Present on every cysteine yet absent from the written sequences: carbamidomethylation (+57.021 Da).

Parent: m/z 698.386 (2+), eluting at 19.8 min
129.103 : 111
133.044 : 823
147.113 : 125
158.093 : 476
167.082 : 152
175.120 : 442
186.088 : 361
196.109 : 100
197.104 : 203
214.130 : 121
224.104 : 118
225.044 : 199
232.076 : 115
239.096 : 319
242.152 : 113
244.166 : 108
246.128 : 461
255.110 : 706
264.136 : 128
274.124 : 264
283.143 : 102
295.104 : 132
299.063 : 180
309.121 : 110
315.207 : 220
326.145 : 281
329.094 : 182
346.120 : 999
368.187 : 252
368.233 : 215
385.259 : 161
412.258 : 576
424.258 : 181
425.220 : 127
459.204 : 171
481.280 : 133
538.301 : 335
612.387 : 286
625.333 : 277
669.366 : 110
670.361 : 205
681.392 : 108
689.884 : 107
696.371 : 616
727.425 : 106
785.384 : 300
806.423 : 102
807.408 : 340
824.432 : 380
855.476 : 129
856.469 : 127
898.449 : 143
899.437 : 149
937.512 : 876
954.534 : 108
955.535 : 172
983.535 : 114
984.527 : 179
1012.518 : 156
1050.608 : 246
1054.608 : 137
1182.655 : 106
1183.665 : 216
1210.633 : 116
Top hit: GREVVENNLPLR
Posterior probability: 99%
Molecular formula: C59H102N20O19
Explained intensity: 25%
Backbone bonds with an ion: 8 of 11
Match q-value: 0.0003
Residues the ladder does not order: G1-R2, E3-V4, P10-L11
Fragment ions: y(1) 175.120, y(3) 385.259, y(5) 612.387, y(7) 855.476, y(8) 954.534, y(10) 1182.655, b(2) 214.130, b(6) 670.361, b(8) 898.449, y(1)-NH3 158.093, y(3)-NH3 368.233, y(8)-NH3 937.512, b(2)-NH3 197.104, b(3)-NH3 326.145, b(4)-NH3 425.220, prec-NH3²⁺ 689.884

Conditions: The sample was taken from Homo sapiens. Proteolytic enzyme: trypsin. MS/MS on Orbitrap Fusion Lumos, fragmentation by HCD.